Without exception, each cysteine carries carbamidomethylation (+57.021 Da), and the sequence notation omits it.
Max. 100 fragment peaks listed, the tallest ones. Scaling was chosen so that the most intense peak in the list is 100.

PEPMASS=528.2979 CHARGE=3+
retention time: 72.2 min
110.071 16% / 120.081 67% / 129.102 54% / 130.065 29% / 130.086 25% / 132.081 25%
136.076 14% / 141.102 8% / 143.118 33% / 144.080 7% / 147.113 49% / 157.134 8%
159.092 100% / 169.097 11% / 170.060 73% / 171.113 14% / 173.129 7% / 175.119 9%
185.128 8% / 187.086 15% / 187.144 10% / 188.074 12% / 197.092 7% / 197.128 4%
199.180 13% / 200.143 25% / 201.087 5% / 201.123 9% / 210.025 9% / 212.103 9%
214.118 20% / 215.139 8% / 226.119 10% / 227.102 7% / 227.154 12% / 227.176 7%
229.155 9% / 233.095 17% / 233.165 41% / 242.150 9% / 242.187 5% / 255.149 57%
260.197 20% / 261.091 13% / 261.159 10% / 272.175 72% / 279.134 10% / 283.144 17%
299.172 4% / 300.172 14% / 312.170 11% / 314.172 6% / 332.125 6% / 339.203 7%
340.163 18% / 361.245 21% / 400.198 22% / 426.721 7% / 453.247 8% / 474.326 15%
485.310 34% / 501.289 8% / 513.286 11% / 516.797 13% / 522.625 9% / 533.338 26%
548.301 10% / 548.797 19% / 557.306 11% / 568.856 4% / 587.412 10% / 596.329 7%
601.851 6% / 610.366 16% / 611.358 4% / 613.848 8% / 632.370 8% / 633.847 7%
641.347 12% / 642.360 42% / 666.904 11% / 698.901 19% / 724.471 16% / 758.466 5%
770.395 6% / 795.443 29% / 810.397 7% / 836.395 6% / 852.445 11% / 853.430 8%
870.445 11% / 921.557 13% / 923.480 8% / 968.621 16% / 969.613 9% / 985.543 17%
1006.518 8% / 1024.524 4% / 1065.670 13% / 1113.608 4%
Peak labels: {"immonium H": 110.07, "y1-H2O": 129.10, "y1-NH3": 130.09, "y1": 147.11, "immonium W": 159.09, "y4-NH3^2+": 229.16, "y2-H2O": 242.19, "y2": 260.20, "a2": 272.18, "internal GLQ": 299.17, "b2": 300.17, "y3": 361.25, "y4": 474.33, "precursor-NH3^3+": 522.63, "y9-H2O^2+": 548.30, "y9-NH3^2+": 548.80, "y9^2+": 557.31, "y5": 587.41, "y10^2+": 613.85, "y11-NH3^2+": 633.85, "y11^2+": 642.36, "y12-CH4SO^2+": 666.90, "y12^2+": 698.90, "y6": 724.47, "y8-CH4SO": 921.56, "y8": 985.54, "y9": 1113.61}
Proposed peptide: WLGLQNM[Oxidation]HLLTLK (almost certain)
PTMs: oxidation on M7
Theoretical neutral mass: 1581.8701 Da
Cleavages seen: 11 of 12
Neutral mass: 1581.872 Da
Order not shown by the fragments: N6-M7

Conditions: The sample was obtained from Homo sapiens. The data were collected using HCD fragmentation.